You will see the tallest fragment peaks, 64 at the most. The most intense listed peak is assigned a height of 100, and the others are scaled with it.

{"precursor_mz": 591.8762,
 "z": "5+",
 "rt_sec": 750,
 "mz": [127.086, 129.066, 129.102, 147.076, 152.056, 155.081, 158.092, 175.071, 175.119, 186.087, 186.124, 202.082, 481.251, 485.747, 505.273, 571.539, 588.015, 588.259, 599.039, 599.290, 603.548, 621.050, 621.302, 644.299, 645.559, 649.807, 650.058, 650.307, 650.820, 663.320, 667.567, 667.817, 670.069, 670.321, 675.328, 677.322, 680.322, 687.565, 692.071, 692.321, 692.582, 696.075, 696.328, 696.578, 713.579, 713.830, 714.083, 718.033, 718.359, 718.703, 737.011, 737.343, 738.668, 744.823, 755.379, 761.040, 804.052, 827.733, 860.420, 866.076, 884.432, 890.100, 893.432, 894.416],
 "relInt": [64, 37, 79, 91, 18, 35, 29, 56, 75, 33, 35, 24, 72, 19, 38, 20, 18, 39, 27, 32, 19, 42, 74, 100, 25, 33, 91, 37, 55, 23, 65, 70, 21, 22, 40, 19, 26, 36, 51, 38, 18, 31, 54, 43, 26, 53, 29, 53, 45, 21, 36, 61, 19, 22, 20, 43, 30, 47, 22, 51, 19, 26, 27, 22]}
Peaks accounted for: 147.076: a2 | 158.092: y1-NH3 | 175.071: b2 | 175.119: y1 | 485.747: y8++ | 505.273: y4 | 599.290: y15+++ | 649.807: b12-H2O++ | 650.307: b12-H2O++ 13C | 650.820: y11++ | 675.328: y17+++ | 761.040: y19+++ | 804.052: y20+++ | 827.733: y21+++ | 866.076: y22+++
Rank 1: SSNADAEEKLDRSHDKSDRGHDKSDR
P(correct): 90%
Modifications: none; Formula: C115H187N43O49; Monoisotopic mass: 2954.3463 Da; Precursor mass error: -0.6 ppm; Backbone bonds with an ion: 11 of 25; Protein: Polyglutamine-binding protein 1 (PQBP1, O60828); Location: 94-119; Protein's organism: Homo sapiens; Precursor neutral mass: 2954.345 Da; Order taken from the database: N3-A4, E8-K9, L10-D11, R12-D15, K16-D18, R19-D22, K23-D25

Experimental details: Derived from Homo sapiens. Sample details: clinical group: histologically normal; time: fetal; material: gut; extract: basic reversed-phase peptide fractionation; method: basic reversed-phase fractionation, LTQ Orbitrap Elite; fraction: 02. The digest was prepared with trypsin. Peptide fragmentation: HCD.